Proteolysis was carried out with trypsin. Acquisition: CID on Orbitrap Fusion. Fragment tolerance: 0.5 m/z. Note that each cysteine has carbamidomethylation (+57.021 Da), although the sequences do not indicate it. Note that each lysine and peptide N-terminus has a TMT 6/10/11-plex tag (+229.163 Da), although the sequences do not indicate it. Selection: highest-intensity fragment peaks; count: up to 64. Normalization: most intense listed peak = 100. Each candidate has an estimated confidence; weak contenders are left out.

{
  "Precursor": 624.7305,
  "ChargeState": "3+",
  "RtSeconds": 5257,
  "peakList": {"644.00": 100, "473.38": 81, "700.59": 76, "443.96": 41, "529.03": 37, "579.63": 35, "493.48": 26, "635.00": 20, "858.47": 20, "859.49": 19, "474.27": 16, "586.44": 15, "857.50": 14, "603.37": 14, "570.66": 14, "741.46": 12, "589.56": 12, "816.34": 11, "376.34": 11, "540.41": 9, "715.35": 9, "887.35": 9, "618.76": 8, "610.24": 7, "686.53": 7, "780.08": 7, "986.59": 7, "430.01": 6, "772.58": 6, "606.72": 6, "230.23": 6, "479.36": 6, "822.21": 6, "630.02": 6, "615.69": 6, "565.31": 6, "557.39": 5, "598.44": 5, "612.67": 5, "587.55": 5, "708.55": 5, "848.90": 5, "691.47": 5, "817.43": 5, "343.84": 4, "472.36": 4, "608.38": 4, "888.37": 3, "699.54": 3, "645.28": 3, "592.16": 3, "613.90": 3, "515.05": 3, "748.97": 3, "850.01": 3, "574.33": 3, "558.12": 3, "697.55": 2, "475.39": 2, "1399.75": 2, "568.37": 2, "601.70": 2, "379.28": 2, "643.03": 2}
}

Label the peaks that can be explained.
343.84 -> b2++ | 376.34 -> y1+ | 379.28 -> b3++ | 443.96 -> b4++ | 473.38 -> y2+ | 474.27 -> y2+ isotope | 493.48 -> b5++ | 529.03 -> b6++ | 568.37 -> y3-H2O+ | 570.66 -> b7-H2O++ | 579.63 -> b7++ | 586.44 -> y3+ | 587.55 -> y3+ isotope | 618.76 -> precursor-H2O+++ | 635.00 -> b8-H2O++ | 644.00 -> b8++ | 686.53 -> b2+ | 691.47 -> b9-H2O++ | 697.55 -> y4-H2O+ | 700.59 -> b9++ | 715.35 -> y4+ | 748.97 -> b10++ | 772.58 -> y10++ | 986.59 -> y7+ | 1399.75 -> b9+

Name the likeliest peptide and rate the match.
VKAEVATELPK
Assignment confidence: confident, 99%
Other candidates: none